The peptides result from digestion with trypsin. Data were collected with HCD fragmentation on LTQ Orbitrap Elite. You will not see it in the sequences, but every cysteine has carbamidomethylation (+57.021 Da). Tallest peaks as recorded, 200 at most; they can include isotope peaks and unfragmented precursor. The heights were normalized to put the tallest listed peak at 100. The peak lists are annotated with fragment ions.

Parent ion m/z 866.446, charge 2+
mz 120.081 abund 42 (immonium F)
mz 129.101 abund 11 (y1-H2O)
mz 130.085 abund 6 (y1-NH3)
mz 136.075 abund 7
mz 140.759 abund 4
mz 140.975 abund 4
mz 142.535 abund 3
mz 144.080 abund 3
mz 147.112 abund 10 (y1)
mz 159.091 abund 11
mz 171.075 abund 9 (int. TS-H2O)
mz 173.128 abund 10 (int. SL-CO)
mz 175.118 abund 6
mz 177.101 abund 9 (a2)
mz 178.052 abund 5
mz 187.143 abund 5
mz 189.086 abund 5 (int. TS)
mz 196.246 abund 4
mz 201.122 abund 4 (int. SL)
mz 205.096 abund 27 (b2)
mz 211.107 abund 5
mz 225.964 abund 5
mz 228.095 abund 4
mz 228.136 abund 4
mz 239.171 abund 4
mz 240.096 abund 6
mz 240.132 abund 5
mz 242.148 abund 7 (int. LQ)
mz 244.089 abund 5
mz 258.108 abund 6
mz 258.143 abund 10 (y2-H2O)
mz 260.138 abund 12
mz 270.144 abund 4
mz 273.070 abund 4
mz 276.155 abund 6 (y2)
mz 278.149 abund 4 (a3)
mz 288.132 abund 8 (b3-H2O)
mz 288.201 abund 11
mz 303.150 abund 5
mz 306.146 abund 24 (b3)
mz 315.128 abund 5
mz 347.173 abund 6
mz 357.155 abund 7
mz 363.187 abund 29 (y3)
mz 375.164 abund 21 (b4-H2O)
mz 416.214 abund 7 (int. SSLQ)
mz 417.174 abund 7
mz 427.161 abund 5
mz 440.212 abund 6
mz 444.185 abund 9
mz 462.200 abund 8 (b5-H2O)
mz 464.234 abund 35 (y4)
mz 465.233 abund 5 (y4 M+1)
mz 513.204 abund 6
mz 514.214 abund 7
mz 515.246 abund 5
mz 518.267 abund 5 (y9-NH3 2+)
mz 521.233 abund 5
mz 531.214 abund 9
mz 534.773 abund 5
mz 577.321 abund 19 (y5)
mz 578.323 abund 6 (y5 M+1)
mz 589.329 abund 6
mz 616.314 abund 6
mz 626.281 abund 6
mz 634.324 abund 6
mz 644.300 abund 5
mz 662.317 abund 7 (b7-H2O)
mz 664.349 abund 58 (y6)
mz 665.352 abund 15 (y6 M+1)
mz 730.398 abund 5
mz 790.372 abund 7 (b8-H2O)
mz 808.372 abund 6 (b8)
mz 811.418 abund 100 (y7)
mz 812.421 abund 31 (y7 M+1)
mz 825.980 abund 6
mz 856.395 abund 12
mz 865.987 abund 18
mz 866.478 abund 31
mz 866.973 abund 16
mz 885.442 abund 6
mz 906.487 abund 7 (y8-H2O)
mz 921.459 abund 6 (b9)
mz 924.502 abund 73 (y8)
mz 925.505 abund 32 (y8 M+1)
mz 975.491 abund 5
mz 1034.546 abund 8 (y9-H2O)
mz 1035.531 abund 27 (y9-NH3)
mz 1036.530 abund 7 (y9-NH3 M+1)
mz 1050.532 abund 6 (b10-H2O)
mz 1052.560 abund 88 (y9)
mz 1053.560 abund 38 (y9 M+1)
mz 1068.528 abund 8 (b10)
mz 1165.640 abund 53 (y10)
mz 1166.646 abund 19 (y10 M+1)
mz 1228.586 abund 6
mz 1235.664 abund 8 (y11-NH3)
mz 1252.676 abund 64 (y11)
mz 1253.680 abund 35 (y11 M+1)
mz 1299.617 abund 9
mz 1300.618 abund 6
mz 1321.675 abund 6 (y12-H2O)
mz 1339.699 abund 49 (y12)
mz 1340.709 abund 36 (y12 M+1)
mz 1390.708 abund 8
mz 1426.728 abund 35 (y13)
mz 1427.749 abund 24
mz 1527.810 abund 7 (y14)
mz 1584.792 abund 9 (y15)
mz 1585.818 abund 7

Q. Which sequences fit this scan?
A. FGTSSSLQIFSLTSEK, highly likely, 90%

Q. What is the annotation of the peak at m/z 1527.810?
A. mz=1527.810; ion=y14; description=the last 14 residues (TSSSLQIFSLTSEK), charge 1+

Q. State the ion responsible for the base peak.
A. At m/z 811.418 the ion is y7, which denotes the last 7 residues (FSLTSEK), charge 1+.

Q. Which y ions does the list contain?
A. y1, y2, y3, y4, y5, y6, y7, y8, y9, y10, y11, y12, y13, y14 and y15.